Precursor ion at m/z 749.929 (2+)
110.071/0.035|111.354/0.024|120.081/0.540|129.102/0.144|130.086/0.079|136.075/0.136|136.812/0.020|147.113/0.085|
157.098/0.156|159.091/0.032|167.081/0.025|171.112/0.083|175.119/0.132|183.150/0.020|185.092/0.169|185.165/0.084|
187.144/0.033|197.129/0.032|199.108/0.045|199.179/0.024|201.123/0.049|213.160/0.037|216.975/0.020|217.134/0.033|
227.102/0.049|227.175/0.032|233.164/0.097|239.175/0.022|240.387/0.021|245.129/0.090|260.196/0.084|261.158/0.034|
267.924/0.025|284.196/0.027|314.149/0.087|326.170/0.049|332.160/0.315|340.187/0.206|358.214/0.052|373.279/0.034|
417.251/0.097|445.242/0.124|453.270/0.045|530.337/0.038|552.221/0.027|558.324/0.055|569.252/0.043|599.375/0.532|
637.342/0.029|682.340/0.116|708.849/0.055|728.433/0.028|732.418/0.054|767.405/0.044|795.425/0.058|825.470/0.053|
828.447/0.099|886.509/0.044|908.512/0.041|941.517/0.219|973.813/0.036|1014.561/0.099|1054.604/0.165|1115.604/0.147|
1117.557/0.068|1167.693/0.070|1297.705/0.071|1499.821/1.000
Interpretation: SPFLLLNDPELIK
Assignment confidence: almost certain
Other possibilities: none in contention
Modifications: none
Elemental formula: C71H115N15O20
Matched intensity: 56%
Neutral mass: 1497.843 Da
Annotated peaks: 120.081 -> imm(F) | 129.102 -> y1-H2O | 130.086 -> y1-NH3 | 147.113 -> y1 | 157.098 -> a2 | 167.081 -> b2-H2O | 185.092 -> b2 | 199.108 -> internal PE-CO | 199.179 -> internal LL-CO | 217.134 -> internal PF-CO | 227.102 -> internal PE | 227.175 -> internal LL | 233.164 -> internal FL-CO | 245.129 -> internal PF | 260.196 -> y2 | 261.158 -> internal FL | 314.149 -> b3-H2O | 332.160 -> b3 | 340.187 -> internal PEL | 358.214 -> internal PFL | 373.279 -> y3 | 417.251 -> a4 | 445.242 -> b4 | 453.270 -> internal PELI | 558.324 -> b5 | 599.375 -> y5 | 828.447 -> y7 | 941.517 -> y8 | 1054.604 -> y9 | 1167.693 -> y10

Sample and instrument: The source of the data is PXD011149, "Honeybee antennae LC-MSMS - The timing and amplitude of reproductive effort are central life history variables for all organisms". Origin (species): Apis mellifera. Nurse bee antennae homogenized in liquid nitrogen, urea/thiourea/CHAPS lysis, trypsin digestion, high pH reversed-phase fractionation into 7 fractions; nano-LC-MS/MS on Q Exactive HF with EASY-nLC 1200; label-free quantification in PEAKS. The sample was digested using trypsin.